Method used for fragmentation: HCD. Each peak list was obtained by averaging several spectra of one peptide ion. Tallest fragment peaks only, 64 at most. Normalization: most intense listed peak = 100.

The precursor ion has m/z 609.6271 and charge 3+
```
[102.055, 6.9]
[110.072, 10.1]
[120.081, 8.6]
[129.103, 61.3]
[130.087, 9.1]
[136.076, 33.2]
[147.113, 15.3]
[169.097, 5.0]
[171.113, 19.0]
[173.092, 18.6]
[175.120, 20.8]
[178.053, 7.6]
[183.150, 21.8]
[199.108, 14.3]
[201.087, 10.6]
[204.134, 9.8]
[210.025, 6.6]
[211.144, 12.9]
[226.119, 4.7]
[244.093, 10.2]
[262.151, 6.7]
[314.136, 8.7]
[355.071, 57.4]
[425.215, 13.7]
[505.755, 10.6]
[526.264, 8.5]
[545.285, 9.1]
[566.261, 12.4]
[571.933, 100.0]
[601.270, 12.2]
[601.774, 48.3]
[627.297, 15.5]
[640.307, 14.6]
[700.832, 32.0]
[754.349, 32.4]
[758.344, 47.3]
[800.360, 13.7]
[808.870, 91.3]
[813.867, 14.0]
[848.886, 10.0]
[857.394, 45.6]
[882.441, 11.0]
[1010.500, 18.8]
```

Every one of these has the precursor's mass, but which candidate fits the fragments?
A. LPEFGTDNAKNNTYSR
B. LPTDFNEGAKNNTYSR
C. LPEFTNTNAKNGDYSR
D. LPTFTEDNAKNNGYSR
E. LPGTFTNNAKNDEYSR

Selected: B, LPTDFNEGAKNNTYSR. Matches among the b and y ions: 10 for A, 15 for B, 6 for C, 7 for D and 6 for E.

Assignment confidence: confident
Peak identities: y15+++ = 571.933; y14++ = 808.870; y13++ = 758.344; y15++ = 857.394; imm. Y = 136.076; y6 = 754.349; y12++ = 700.832; a2 = 183.150; y1 = 175.120; int. PT-CO = 171.113; y9 = 1010.500; y11++ = 627.297; y5 = 640.307; int. PT = 199.108; y3 = 425.215; b2 = 211.144; y7 = 882.441; y9++ = 505.755; int. NE = 244.093; y15-NH3++ = 848.886; int. PTD = 314.136; imm. F = 120.081; y4 = 526.264; imm. E = 102.055; y2 = 262.151